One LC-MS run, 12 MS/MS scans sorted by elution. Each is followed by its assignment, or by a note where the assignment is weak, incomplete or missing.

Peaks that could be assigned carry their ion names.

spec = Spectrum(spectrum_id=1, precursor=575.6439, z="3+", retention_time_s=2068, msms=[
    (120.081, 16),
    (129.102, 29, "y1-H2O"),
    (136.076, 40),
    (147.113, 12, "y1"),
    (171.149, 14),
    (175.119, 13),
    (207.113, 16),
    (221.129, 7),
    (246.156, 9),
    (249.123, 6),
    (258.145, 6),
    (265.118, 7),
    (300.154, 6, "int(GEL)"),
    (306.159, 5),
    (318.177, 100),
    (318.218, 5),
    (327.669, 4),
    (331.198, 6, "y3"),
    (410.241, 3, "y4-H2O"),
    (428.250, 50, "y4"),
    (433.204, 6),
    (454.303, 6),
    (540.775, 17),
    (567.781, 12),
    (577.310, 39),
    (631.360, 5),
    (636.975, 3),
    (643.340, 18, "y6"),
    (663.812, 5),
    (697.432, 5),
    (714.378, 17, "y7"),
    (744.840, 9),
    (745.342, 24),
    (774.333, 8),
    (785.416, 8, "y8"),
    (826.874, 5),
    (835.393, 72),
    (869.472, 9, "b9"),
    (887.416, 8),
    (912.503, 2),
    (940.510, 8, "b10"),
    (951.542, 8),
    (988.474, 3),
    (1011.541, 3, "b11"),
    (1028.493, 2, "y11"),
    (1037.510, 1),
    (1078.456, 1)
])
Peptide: AGELKVVN[+0.9840]GAAASQPPSK
Est. probability: 0.90
Also possible: -
PTMs: deamidation on N8
Protein's organism: Mus musculus

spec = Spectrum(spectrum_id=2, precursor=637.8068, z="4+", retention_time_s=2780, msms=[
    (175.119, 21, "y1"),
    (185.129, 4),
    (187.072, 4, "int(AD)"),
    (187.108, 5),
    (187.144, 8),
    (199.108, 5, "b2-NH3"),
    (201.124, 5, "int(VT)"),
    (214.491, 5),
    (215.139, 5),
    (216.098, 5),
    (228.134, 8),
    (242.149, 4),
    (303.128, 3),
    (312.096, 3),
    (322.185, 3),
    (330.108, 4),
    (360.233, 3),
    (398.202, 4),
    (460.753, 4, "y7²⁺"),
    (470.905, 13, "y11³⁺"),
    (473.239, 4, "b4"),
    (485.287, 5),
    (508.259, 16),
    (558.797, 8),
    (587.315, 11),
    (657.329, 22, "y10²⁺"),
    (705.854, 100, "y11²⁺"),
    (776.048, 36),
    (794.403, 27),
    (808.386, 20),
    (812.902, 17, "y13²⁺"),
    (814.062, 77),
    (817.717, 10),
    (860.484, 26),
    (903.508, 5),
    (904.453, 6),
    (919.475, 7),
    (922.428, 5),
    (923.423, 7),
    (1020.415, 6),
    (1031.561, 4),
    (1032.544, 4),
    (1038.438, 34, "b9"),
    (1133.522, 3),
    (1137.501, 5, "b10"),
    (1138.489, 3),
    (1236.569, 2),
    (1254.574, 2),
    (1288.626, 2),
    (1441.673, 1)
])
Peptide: KSEQYDTADVPTYEEVTPYRR selected as M+1
Est. probability: 0.90
Also possible: -
PTMs: none
Protein's organism: Mus musculus

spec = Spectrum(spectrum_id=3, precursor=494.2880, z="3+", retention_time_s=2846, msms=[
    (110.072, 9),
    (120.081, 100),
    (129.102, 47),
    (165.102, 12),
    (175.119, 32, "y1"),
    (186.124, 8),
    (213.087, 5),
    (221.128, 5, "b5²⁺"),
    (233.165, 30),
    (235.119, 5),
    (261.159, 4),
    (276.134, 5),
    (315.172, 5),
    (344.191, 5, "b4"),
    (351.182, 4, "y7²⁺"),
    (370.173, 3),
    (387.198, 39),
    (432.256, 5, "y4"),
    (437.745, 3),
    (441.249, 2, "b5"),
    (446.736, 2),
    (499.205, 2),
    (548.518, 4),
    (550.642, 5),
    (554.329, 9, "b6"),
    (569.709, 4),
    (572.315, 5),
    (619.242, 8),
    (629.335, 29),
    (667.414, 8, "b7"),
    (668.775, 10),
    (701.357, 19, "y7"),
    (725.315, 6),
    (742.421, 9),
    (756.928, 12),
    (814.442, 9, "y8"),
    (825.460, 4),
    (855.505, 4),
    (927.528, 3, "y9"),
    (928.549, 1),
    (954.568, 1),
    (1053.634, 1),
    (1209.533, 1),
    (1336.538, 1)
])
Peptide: SGKAPILIATD[-18.0106]VASR
Est. probability: 0.45
Also possible: SGKAPILIAT[-18.0106]DVASR (0.40); SGKAPILIATDVAS[-18.0106]R (0.05)
Localization is not certain.
Protein's organism: Mus musculus

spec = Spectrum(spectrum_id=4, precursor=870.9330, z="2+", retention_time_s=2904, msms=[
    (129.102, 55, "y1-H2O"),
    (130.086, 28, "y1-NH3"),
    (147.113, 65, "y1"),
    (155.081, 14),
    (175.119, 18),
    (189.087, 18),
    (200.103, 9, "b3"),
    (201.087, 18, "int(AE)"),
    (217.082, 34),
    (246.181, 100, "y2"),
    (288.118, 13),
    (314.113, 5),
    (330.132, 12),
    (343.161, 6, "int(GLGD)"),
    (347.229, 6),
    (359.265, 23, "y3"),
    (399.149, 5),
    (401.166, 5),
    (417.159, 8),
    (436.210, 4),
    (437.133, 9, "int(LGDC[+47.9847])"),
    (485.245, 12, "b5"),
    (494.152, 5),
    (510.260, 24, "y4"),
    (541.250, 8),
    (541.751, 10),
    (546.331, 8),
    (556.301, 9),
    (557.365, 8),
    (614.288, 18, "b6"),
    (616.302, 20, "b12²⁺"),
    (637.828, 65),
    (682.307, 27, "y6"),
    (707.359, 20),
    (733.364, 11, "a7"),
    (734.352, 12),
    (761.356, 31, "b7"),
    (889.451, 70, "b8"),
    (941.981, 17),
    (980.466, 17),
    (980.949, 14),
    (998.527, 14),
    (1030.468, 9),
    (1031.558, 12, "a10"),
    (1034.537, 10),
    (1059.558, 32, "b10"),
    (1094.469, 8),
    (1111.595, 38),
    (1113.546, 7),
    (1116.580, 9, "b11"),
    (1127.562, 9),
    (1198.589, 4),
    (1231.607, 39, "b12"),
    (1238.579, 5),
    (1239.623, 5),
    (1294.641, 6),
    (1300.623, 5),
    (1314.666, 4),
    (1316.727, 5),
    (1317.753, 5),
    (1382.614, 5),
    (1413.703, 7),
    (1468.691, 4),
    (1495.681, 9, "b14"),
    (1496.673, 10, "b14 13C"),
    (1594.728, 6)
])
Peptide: AGAEREFKGLGDC[+47.9847]LVK
Est. probability: 0.90
Also possible: -
PTMs: trioxidation on C13
Protein's organism: Mus musculus

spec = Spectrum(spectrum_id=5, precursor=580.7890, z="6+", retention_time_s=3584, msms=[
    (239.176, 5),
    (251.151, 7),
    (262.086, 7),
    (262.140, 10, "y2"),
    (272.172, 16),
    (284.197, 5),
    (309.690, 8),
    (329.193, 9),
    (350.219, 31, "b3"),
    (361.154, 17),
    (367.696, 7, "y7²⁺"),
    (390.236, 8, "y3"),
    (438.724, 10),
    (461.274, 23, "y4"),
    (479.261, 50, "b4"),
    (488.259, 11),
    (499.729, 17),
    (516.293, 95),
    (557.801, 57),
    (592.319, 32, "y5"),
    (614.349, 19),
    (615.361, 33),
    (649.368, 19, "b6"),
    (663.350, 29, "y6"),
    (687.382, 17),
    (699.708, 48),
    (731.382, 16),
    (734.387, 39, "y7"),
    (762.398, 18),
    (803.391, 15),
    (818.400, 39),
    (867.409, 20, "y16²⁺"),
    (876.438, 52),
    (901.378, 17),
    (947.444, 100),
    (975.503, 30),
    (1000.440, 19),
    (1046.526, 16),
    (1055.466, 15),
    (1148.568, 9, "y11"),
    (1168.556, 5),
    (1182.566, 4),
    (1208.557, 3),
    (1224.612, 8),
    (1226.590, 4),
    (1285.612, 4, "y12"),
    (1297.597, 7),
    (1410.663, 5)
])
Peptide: VHIEIGPDGRVTGEADVEFATHEDAVAAMAKDK selected as M+1
Est. probability: 0.90
Also possible: -
PTMs: none
Protein's organism: Mus musculus

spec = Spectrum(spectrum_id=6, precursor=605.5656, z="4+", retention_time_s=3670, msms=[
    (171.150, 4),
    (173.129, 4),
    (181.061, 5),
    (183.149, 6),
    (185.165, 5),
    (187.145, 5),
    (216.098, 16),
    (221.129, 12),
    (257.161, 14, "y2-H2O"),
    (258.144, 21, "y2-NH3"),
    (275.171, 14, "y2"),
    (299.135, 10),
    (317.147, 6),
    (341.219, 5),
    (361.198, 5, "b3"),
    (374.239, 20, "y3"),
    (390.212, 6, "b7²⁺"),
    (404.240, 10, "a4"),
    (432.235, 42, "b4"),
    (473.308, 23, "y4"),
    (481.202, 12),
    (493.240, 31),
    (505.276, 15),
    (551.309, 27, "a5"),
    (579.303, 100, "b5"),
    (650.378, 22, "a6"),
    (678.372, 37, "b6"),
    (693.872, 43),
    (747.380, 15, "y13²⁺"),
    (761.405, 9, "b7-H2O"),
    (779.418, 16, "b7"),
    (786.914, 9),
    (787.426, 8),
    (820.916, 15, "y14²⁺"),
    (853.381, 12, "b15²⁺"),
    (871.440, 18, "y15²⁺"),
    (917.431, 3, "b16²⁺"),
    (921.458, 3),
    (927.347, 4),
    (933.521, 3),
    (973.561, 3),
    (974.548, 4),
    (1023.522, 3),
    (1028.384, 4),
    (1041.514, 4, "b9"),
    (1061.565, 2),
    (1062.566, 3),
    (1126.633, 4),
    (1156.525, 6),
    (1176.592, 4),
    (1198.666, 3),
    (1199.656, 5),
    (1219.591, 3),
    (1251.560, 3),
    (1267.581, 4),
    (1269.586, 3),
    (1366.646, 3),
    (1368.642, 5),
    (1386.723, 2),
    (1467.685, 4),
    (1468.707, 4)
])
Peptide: RGFAFVTFDDHD[-18.0106]TVDKIVVQK
Est. probability: 0.30
Also possible: RGFAFVTFDDHDTVD[-18.0106]KIVVQK (0.30); RGFAFVTFDDHDT[-18.0106]VDKIVVQK (0.25); none of these (0.15)
Localization is not certain.

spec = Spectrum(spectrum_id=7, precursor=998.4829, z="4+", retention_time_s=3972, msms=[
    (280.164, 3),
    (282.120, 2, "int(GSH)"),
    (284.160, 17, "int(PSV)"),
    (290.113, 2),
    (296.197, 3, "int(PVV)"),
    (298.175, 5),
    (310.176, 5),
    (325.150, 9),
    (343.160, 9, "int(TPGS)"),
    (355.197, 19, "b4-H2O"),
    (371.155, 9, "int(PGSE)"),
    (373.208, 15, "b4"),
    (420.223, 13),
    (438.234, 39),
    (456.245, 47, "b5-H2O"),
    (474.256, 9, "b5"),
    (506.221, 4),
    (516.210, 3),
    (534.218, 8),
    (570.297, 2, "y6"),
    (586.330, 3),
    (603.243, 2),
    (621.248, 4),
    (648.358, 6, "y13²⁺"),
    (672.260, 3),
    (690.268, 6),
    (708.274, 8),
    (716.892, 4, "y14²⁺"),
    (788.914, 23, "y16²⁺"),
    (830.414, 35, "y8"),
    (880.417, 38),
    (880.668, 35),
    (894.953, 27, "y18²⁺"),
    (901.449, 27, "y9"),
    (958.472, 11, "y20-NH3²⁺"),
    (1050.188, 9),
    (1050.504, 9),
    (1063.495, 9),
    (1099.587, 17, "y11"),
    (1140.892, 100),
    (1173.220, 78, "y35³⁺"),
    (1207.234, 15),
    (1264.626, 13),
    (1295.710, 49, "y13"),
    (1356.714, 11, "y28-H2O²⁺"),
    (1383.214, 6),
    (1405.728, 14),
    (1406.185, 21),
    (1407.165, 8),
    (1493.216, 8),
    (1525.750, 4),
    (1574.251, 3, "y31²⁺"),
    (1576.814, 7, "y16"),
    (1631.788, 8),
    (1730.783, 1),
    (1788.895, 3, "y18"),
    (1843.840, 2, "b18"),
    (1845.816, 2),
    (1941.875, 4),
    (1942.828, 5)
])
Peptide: ASLTTPGSEY[+79.9663]SSPSVISVSKGSPDGSHPVVVAPYSGGPPR
Est. probability: 0.40
Also possible: ASLTTPGSEYSS[+79.9663]PSVISVSKGSPDGSHPVVVAPYSGGPPR (0.15); ASLTTPGSEYSSPSVISVSKGS[+79.9663]PDGSHPVVVAPYSGGPPR (0.10); ASLTTPGSEYSSPS[+79.9663]VISVSKGSPDGSHPVVVAPYSGGPPR (0.05); none of these (0.30)
Localization is not certain.

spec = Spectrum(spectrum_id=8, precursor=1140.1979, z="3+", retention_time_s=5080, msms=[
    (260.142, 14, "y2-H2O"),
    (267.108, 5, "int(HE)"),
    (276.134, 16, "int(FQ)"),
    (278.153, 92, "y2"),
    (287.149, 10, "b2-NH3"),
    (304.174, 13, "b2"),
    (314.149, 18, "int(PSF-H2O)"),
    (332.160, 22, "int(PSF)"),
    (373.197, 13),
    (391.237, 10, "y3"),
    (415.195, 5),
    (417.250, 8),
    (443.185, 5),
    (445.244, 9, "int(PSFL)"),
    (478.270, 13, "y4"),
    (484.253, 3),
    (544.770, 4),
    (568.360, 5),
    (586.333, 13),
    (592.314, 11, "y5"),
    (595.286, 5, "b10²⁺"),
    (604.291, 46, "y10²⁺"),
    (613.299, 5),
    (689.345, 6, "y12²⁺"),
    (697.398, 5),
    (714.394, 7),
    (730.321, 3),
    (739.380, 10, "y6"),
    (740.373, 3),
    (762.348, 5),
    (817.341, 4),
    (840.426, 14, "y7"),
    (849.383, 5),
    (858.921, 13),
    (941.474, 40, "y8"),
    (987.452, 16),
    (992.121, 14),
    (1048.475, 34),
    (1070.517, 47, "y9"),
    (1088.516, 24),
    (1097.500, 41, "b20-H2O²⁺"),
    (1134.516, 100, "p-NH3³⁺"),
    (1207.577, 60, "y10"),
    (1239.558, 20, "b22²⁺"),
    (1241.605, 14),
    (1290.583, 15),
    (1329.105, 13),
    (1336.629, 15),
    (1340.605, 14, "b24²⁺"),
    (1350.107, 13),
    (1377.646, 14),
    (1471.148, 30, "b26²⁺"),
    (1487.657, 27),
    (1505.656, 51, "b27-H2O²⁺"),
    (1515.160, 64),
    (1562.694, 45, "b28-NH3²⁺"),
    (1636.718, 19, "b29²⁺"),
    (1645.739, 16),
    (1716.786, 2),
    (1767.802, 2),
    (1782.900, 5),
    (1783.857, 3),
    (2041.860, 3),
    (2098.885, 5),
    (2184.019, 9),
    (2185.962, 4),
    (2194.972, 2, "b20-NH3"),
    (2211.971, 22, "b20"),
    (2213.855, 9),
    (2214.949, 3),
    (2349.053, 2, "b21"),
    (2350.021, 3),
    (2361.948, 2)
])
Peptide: FRCPEALFQPSFLGM[+15.9949]E[-18.0106]SCGIHETTFNSIMK
Est. probability: 0.10
Also possible: FRCPEALFQPS[-18.0106]FLGM[+15.9949]ESCGIHETTFNSIMK (0.10); FRCPEALFQPSFLGM[+15.9949]ES[-18.0106]CGIHETTFNSIMK (0.10); none of these (0.70)
Localization is not certain.

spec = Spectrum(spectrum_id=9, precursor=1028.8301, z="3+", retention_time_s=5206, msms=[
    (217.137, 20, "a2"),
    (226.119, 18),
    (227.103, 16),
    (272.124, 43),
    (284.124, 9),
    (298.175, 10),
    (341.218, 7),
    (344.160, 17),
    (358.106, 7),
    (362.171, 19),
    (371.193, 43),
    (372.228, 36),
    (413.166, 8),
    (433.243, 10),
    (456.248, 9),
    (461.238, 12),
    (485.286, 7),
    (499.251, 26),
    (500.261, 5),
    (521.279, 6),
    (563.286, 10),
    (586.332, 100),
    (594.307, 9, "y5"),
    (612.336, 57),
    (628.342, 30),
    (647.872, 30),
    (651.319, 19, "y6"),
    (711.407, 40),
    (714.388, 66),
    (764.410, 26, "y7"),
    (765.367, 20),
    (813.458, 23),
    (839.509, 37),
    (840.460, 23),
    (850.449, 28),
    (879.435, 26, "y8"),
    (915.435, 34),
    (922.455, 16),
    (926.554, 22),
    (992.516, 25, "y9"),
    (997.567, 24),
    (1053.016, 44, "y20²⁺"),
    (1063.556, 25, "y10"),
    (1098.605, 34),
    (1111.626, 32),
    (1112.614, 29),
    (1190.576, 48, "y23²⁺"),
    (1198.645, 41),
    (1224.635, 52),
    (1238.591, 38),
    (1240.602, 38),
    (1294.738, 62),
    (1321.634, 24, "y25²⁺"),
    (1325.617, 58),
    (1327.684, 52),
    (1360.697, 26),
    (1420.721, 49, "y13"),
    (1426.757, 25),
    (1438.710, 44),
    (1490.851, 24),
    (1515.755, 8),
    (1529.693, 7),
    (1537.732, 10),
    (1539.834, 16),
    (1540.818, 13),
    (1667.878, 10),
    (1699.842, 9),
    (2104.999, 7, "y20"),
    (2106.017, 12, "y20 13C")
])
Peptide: MLPTYVCATPDGTEKGD[-18.0106]FLALDLGGTNFR
Est. probability: 0.25
Also possible: MLPTYVCATPDGTE[-18.0106]KGDFLALDLGGTNFR (0.05); none of these (0.70)
Localization is not certain.

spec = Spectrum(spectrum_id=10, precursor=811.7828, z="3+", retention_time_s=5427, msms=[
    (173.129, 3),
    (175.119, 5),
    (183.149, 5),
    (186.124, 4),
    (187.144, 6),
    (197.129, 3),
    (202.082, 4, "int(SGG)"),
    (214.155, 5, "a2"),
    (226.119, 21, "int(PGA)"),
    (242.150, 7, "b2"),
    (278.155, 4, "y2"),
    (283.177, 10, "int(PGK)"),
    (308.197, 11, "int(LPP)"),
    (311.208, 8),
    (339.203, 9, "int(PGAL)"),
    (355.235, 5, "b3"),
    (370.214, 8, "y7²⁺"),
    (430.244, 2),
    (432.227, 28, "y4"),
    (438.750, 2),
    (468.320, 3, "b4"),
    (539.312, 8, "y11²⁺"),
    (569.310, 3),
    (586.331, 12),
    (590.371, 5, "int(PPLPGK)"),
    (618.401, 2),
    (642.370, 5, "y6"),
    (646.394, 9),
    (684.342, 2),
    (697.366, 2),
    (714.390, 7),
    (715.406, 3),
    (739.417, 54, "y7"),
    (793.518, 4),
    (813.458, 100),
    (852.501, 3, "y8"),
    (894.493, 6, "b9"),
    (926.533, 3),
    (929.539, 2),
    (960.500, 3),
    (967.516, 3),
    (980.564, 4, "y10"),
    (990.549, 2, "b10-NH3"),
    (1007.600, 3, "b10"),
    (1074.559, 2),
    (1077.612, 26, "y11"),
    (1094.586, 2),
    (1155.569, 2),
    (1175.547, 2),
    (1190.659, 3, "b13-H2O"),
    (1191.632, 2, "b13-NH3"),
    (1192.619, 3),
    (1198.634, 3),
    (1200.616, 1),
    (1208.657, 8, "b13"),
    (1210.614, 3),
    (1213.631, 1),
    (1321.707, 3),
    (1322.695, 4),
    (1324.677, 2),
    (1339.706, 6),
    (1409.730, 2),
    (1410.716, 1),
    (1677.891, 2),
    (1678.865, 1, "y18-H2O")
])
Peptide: QILLGPNTGLSGGM[+15.9949]PGALPPLPGKM selected as M+1
Est. probability: 0.85
Also possible: none of these (0.15)
PTMs: oxidation on M14
Protein's organism: Mus musculus

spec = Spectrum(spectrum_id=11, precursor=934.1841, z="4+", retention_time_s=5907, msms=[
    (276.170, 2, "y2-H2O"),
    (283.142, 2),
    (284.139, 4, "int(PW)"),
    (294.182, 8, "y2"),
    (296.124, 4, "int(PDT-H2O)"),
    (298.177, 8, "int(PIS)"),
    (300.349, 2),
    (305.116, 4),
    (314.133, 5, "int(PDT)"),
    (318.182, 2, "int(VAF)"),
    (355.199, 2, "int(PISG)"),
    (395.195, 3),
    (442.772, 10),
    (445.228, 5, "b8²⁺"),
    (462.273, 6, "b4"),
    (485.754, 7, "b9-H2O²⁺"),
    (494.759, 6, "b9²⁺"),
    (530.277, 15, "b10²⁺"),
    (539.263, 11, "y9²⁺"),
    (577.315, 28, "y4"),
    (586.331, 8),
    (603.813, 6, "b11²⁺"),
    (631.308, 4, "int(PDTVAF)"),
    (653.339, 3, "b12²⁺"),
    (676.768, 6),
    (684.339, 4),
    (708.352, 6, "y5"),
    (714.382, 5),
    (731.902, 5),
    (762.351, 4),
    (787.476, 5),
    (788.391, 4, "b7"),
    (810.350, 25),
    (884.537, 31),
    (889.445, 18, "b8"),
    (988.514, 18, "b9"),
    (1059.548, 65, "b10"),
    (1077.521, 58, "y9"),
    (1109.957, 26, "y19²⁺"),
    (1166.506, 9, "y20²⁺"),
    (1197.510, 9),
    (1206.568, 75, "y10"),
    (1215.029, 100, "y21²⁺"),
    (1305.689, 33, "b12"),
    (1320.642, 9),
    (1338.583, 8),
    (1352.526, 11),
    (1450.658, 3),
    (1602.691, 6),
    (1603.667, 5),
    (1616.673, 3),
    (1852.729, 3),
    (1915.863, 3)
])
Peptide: KIGYNPDTVAFVPISGWNGDNMLEPSANMPWFK plus a calcium ion in place of two protons (+37.947 Da), site not determined
Est. probability: 0.40
Also possible: none of these (0.60)

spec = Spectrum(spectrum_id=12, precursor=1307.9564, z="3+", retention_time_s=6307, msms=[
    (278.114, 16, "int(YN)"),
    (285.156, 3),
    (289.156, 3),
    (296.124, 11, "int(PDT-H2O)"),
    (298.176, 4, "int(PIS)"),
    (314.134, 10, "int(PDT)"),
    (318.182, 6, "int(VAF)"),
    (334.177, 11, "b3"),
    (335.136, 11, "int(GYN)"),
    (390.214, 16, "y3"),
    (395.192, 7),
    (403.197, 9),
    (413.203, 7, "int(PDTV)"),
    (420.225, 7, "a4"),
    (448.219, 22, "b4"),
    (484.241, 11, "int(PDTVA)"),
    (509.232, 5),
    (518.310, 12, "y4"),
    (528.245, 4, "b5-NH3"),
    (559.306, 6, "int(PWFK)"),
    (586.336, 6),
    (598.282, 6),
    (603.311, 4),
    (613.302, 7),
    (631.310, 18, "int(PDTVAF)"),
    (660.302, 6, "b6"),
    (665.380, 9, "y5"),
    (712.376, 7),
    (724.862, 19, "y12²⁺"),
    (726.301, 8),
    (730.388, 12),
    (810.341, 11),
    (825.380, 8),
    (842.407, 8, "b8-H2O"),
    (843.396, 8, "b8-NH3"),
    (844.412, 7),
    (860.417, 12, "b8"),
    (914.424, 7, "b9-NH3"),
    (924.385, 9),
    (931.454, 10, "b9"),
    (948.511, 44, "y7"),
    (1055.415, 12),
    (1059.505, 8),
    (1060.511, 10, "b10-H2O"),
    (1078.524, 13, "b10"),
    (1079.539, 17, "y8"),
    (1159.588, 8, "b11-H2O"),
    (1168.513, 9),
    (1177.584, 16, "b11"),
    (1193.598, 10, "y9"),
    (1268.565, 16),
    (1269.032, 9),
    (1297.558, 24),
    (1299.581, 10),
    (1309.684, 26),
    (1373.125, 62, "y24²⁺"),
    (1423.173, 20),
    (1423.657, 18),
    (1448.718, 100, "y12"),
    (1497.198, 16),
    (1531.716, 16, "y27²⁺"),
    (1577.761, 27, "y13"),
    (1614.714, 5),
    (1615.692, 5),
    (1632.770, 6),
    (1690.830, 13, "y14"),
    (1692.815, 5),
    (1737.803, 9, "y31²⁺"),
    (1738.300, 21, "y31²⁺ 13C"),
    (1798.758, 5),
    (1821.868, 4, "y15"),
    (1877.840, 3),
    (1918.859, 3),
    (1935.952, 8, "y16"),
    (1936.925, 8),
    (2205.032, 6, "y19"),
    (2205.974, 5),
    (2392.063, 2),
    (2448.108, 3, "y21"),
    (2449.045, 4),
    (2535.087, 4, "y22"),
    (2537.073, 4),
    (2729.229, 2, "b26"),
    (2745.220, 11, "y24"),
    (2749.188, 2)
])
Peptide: IGYNPDTVAFVPISGWN[-17.0265]GDNMLEPSANMPWFKGWK
Est. probability: 0.50
Also possible: IGYNPDTVAFVPISGWNGDN[-17.0265]MLEPSANMPWFKGWK (0.20); none of these (0.30)
Localization is not certain.

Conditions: Taxon: Mus musculus. Sample conditions: material: nuclear extract; extract: GFP-trap immunoprecipitate. The proteins had been digested by trypsin. Fragment spectra were generated by HCD and measured on Q Exactive HF-X.